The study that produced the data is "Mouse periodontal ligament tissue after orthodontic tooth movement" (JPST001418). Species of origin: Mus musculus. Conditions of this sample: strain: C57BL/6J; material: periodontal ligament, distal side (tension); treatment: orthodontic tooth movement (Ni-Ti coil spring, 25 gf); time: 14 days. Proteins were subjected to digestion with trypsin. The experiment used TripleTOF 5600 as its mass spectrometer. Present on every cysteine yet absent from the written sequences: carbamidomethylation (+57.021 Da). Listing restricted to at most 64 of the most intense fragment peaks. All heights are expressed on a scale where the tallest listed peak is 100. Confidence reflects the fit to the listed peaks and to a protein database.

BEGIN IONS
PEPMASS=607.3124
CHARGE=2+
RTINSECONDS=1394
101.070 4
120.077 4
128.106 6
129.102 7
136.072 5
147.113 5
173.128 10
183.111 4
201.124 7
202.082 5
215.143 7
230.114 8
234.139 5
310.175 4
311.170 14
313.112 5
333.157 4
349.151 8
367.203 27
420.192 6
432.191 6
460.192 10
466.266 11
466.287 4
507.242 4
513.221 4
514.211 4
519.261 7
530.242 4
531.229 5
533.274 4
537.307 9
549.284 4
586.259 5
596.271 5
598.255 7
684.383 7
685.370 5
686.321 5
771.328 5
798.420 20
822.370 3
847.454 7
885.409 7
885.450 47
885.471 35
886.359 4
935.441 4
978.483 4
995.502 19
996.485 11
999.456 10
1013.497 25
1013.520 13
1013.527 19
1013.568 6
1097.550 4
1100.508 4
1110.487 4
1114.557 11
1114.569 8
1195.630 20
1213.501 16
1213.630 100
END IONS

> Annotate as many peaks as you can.
Q immonium at 101.070, y1-H2O at 129.102, y1 at 147.113, a2 at 173.128, b2-H2O at 183.111, b2 at 201.124, y2 at 310.175, b3-H2O at 311.170, int(NFA) at 333.157, int(SNF) at 349.151, y3 at 367.203, int(SNFA) at 420.192, y4 at 466.266, b5-NH3 at 513.221, y5 at 537.307, y6 at 684.383, y7 at 798.420, y8 at 885.450, y9-H2O at 995.502, y9-NH3 at 996.485, y9 at 1013.497, y10 at 1114.557, precursor at 1213.630

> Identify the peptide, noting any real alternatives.
VTQSNFAVGYK
How sure: 99%
Other candidates: -

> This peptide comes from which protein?
Non-selective voltage-gated ion channel VDAC1 (Vdac1, Q60932), residues 177 to 187.

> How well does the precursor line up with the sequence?
Theoretical m/z = 607.3142, thus error = -3.0 ppm.